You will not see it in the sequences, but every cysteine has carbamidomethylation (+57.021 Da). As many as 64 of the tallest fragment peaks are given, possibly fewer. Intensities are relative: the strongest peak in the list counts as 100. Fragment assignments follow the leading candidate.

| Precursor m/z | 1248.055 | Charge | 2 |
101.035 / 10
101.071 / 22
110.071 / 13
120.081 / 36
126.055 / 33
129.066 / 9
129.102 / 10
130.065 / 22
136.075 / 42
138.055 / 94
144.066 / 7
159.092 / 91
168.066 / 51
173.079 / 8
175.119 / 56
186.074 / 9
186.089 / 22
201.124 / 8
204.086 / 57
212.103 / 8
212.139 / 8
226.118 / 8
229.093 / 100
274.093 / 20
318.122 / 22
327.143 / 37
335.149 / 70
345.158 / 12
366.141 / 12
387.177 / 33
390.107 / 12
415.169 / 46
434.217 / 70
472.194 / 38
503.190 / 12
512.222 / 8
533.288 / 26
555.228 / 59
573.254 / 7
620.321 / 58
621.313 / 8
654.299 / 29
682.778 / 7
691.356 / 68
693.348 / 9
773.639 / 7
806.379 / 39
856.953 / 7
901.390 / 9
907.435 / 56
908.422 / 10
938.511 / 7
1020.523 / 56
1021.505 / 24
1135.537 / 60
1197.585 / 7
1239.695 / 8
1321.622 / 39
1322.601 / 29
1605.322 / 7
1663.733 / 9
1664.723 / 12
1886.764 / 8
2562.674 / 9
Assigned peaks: 101.035: b1; 101.071: Imm-Q; 159.092: Imm-W; 175.119: y1; 201.124: internal-TV; 229.093: b2; 318.122: y2-17; 327.143: internal-WGT-18; 335.149: y2; 345.158: internal-WGT; 387.177: a3; 390.107: internal-CDN; 415.169: b3; 434.217: y3; 472.194: b4; 503.190: internal-CDNL; 533.288: y4; 555.228: b5-18; 620.321: y5; 654.299: b6-18; 691.356: y6; 806.379: y7; 907.435: y8; 1020.523: y9; 1135.537: y10; 1321.622: y11
Top candidate: [+43.0058]-GQWGTVCDNLWDLTDASVVCR (very high)
PTMs: carbamylation on the N-terminus; Explained intensity: 63%; Protein match: Galectin-3-binding protein (LGALS3BP, Q08380); Location: 43-63; Taxon: Homo sapiens; Residues whose order the peaks leave open: T5-L10

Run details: This one is from Homo sapiens. Experimental condition: material: exosomes. Proteolytic enzyme: trypsin. Which fragmentation method? HCD.